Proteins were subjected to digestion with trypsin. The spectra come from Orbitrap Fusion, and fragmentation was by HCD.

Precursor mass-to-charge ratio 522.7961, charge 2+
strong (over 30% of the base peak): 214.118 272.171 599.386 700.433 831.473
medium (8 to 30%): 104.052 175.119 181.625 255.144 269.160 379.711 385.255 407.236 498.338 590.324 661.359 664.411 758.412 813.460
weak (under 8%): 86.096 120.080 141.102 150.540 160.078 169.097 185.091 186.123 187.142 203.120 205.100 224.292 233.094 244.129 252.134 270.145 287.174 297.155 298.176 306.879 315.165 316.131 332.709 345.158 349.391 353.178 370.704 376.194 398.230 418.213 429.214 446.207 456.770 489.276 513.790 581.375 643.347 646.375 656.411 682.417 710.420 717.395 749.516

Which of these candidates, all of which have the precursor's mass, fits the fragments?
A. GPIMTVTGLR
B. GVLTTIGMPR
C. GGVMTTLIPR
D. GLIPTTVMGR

It's C: GGVMTTLIPR. b and y ions matched: 2 for A, 2 for B, 10 for C and 3 for D.

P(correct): 99%
Fragment ions:
86.096: imm L/I
104.052: imm M
175.119: y1
186.123: a3
205.100: int. MT-CO
214.118: b3
233.094: int. MT
255.144: y2-NH3
272.171: y2
345.158: b4
385.255: y3
407.236: y7-H2O^2
418.213: a5
446.207: b5
456.770: y8-H2O^2
498.338: y4
513.790: precursor-H2O^2
581.375: y5-H2O
599.386: y5
682.417: y6-H2O
700.433: y6
813.460: y7-H2O
831.473: y7